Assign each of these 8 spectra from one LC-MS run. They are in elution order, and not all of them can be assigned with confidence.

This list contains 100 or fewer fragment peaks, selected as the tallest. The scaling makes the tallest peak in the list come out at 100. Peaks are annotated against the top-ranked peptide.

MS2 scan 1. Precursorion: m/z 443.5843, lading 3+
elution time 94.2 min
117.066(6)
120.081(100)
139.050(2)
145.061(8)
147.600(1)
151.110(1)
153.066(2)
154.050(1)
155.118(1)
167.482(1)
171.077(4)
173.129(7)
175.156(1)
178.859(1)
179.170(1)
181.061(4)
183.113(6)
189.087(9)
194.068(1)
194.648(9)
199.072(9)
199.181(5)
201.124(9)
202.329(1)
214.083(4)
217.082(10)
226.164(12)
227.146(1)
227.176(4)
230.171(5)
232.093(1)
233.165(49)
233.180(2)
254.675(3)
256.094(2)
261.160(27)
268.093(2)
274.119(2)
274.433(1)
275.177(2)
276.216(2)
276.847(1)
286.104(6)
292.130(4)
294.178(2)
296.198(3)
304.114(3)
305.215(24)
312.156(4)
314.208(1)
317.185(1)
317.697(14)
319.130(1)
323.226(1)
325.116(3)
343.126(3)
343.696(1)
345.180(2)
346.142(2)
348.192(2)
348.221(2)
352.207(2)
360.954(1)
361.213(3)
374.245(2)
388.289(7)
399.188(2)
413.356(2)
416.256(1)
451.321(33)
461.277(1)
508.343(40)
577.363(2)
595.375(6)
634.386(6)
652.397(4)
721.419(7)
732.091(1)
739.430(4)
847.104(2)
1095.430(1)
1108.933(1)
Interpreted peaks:
mz,ion
451.321,y1 +K(tmtpro)
226.164,y1(2+)
508.343,y2 +G
254.675,y2(2+)
595.375,y3 +S
652.397,y4 +G
739.430,y5 +S
261.160,b2 +FL
374.245,b3 +L
461.277,b4 +S
577.363,y3-18
634.386,y4-18
317.697,y4-18(2+)
721.419,y5-18
361.213,y5-18(2+)
233.165,a2
117.066,int. SG-28
145.061,int. SG
173.129,int. LS-28
183.113,int. LS-18
189.087,int. SE-28
199.072,int. SE-18
199.181,int. LL-28
201.124,int. LS
214.083,int. SGS-18
217.082,int. SE
227.176,int. LL
232.093,int. SGS
286.104,int. SES-18
296.198,int. LLS-18
304.114,int. SES
314.208,int. LLS
120.081,imm F
305.215,tag ion
Shortlist: {"FLLSESGSGK(tmtpro)": "high, 99%"}
Elemental formula: C53[13C]7H98N12[15N]2O19
Error: +0.2 ppm
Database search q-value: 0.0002

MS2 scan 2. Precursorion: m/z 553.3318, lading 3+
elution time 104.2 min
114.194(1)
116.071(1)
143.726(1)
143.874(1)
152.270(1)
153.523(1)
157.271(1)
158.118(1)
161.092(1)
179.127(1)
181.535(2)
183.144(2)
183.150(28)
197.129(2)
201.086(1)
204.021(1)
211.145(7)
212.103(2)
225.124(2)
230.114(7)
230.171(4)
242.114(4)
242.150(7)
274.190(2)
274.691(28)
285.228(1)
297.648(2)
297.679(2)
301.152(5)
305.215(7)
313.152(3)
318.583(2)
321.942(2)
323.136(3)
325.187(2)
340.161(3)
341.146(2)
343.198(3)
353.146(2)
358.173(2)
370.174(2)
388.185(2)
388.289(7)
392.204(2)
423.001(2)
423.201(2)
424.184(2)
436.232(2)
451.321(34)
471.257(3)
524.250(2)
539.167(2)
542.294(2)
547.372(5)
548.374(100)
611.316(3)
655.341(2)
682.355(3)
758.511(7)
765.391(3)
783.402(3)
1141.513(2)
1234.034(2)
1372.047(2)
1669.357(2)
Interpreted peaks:
mz,ion
451.321,y1 +K(tmtpro)
548.374,y2 +P
274.691,y2(2+)
758.511,y4 +PI
242.150,b2 +LQ
343.198,b3 +T
471.257,b4 +Q
542.294,b5 +A
225.124,b2-17
325.187,b3-18
611.316,b6-18
682.355,b7-18
783.402,b8-18
183.150,int. PI-28
197.129,int. VP
211.145,int. PI
212.103,int. QT-18
230.114,int. QT
301.152,int. TQA
340.161,int. QTQ-18
358.173,int. QTQ
388.185,int. TQAS
305.215,tag ion
Shortlist: {"LQTQASATVPIPK(tmtpro)": "high, 99%"}
Elemental formula: C68[13C]7H129N17[15N]2O22
Error: +0.0 ppm
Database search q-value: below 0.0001

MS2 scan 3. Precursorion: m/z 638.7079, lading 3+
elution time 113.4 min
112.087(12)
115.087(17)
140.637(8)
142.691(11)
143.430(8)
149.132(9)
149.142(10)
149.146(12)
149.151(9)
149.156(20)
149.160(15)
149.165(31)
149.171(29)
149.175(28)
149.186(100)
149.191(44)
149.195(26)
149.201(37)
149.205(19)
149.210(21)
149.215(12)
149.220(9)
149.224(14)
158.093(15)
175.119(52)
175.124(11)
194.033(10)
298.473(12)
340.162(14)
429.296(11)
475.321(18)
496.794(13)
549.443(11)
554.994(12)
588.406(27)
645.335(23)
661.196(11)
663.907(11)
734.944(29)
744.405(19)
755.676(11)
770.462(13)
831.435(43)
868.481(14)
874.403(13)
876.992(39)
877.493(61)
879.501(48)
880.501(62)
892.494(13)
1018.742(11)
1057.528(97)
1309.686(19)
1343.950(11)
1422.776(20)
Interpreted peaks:
mz,ion
175.119,y1 +R
645.335,y7
744.405,y8 +V
831.435,y9 +S
1057.528,y11 +PE
475.321,b2 +(tmtpro)-GI
588.406,b3 +L
429.296,b5(2+) +LR
663.907,b10(2+)
734.944,b12(2+) +AA
770.462,b13(2+) +A
158.093,y1-17
1309.686,y13-17
1422.776,y14-17
112.087,imm R-17
Shortlist: {"(tmtpro)-GILLRPESVGAAAAER": "high, 99%"}
Elemental formula: C77[13C]7H145N23[15N]2O25
Error: -0.0 ppm
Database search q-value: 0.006

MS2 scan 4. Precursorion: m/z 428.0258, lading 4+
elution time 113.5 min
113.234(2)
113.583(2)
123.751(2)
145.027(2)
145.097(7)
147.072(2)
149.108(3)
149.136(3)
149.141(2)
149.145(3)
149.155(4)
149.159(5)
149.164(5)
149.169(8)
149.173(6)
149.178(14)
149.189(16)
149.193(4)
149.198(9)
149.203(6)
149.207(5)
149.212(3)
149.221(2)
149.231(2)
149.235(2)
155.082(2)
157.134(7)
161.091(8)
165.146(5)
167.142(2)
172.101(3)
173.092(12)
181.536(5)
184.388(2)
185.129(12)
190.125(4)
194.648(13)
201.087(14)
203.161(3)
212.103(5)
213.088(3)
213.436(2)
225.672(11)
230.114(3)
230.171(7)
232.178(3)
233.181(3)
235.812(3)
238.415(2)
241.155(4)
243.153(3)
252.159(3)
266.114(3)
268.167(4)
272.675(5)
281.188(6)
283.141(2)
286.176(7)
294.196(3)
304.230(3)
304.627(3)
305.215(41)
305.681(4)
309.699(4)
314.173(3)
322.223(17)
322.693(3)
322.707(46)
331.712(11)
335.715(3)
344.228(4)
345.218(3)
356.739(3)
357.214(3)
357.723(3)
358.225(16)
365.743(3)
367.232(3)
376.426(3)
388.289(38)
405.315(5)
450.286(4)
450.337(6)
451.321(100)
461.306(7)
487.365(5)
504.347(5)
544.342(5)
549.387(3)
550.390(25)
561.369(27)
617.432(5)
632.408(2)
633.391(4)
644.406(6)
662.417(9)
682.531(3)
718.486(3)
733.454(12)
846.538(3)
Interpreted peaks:
mz,ion
451.321,y1 +K(tmtpro)
550.390,y2 +V
561.369,b2 +K(tmtpro)Q
281.188,b2(2+)
662.417,b3 +T
331.712,b3(2+)
733.454,b4 +A
367.232,b4(2+)
846.538,b5 +L
544.342,b2-17
272.675,b2-17(2+)
644.406,b3-18
322.707,b3-18(2+)
358.225,b4-18(2+)
450.286,b6-18(2+)
405.315,a1
268.167,int. TAL-18
286.176,int. TAL
314.173,int. LAE
357.214,int. TALA
305.215,tag ion
Shortlist: {"K(tmtpro)QTALAELVK(tmtpro)": "medium, 75%"}

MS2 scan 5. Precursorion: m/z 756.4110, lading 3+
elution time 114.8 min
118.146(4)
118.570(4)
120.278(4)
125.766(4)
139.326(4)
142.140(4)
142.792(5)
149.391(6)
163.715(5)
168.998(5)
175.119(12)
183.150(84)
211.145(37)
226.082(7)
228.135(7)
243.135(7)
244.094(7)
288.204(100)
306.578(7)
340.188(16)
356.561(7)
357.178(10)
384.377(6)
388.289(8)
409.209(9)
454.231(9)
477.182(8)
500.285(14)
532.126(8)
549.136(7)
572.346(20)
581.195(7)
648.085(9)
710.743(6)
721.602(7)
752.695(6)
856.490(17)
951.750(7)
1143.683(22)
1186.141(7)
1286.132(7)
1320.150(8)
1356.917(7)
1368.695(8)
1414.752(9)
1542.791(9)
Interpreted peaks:
mz,ion
175.119,y1 +R
288.204,y2 +L
500.285,y4 +PD
1143.683,y7 +PK(tmtpro)N
572.346,y7(2+)
211.145,b2 +PL
340.188,b3 +E
454.231,b4 +N
183.150,a2
226.082,int. EN-18
228.135,int. NL
243.135,int. LE
244.094,int. EN
357.178,int. LEN
856.490,int. PK(tmtpro)NPD
Shortlist: {"PLENLEEEGLPK(tmtpro)NPDLR": "fairly high, 90%"}
Elemental formula: C93[13C]7H164N24[15N]2O33
Error: -0.8 ppm
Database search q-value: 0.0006

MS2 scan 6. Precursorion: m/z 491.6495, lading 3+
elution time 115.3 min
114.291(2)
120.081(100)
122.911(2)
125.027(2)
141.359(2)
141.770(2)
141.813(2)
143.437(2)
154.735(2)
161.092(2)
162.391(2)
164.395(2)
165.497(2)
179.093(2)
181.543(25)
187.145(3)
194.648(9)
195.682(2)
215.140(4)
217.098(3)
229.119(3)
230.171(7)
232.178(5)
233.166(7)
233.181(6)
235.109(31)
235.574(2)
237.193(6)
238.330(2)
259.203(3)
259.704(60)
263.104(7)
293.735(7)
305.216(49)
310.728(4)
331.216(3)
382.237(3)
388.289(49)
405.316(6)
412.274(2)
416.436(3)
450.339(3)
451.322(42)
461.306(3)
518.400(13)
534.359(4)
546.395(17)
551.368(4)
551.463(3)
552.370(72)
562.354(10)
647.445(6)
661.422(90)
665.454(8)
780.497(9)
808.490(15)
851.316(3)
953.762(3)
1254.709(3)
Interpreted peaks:
mz,ion
451.322,y1 +K(tmtpro)
552.370,y2 +T
665.454,y3 +L
546.395,b2 +K(tmtpro)I
661.422,b3 +D
331.216,b3(2+)
808.490,b4 +F
534.359,y2-18
647.445,y3-18
405.316,a1
518.400,a2
780.497,a4
187.145,int. LT-28
215.140,int. LT
229.119,int. ID
235.109,int. DF-28
263.104,int. DF
120.081,imm F
305.216,tag ion
Shortlist: {"K(tmtpro)IDFLTK(tmtpro)": "medium, 70%"}

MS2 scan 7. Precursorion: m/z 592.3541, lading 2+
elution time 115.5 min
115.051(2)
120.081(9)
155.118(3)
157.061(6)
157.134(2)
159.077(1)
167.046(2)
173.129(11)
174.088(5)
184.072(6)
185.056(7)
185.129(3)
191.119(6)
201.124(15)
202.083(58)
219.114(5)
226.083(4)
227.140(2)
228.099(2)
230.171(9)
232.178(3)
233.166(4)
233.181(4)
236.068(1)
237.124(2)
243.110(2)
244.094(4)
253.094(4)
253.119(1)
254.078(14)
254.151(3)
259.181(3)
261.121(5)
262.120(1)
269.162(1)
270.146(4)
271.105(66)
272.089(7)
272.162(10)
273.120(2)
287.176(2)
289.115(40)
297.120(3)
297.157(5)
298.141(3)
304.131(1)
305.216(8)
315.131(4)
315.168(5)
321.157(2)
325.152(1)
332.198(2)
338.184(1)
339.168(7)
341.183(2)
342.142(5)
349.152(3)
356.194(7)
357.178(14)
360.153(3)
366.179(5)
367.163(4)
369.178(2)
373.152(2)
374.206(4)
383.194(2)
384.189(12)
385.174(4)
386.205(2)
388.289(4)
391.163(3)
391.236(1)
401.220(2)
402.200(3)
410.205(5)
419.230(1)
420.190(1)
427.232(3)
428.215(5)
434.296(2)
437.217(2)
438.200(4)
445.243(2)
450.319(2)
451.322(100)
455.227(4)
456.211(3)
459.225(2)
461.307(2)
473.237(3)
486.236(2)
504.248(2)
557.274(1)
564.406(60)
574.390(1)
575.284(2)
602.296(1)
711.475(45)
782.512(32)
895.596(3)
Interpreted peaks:
mz,ion
451.322,y1 +K(tmtpro)
564.406,y2 +I
711.475,y3 +F
782.512,y4 +A
895.596,y5 +L
202.083,b2 +SN
289.115,b3 +S
402.200,b4 +L
473.237,b5 +A
434.296,y1-17
184.072,b2-18
185.056,b2-17
271.105,b3-18
272.089,b3-17
384.189,b4-18
385.174,b4-17
455.227,b5-18
456.211,b5-17
602.296,b6-18
174.088,a2
261.121,a3
374.206,a4
445.243,a5
157.134,int. LA-28
173.129,int. SL-28
185.129,int. LA
191.119,int. AF-28
201.124,int. SL
219.114,int. AF
254.151,int. SLA-18
272.162,int. SLA
297.157,int. NSL-18
315.168,int. NSL
332.198,int. LAF
386.205,int. NSLA
419.230,int. SLAF
120.081,imm F
305.216,tag ion
Shortlist: {"SNSLAFIK(tmtpro)": "high, 99%"}
Elemental formula: C48[13C]7H91N11[15N]2O15
Error: +0.3 ppm
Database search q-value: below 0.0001

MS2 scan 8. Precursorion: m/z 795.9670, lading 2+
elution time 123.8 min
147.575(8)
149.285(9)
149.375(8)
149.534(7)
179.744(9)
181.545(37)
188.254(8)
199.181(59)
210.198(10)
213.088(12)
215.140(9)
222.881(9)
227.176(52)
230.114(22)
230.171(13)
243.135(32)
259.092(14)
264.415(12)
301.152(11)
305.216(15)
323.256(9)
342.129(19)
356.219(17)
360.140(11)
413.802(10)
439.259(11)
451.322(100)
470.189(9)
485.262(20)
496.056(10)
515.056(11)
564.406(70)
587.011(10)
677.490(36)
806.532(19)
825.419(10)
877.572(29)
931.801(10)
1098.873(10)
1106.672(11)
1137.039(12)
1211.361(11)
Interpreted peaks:
mz,ion
451.322,y1 +K(tmtpro)
564.406,y2 +L
677.490,y3 +L
806.532,y4 +E
877.572,y5 +A
1106.672,y7 +TQ
227.176,b2 +LL
356.219,b3 +E
485.262,b4 +E
199.181,a2
215.140,int. LE-28
230.114,int. TQ
243.135,int. LE
259.092,int. EE
301.152,int. TQA
342.129,int. EET-18
360.140,int. EET
305.216,tag ion
Shortlist: {"LLEETQAELLK(tmtpro)": "high, 99%"}
Elemental formula: C65[13C]7H124N14[15N]2O23
Error: -0.4 ppm
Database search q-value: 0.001

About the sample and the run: Sample origin: Mus musculus. Cortex synaptic (Triton-insoluble) fraction; urea/thiourea extraction, barocycler trypsin digestion, TMTpro 16plex labelling, high-pH reversed-phase fractionation with concatenation; nanoLC C18 on Orbitrap Eclipse with FAIMS (CV -45/-60/-75), HCD MS2. Experimental condition: strain: Ts65Dn x B6C3F1 offspring; material: cerebral cortex synaptic fraction; extract: Triton-insoluble synaptic fraction. Proteins were subjected to digestion with trypsin.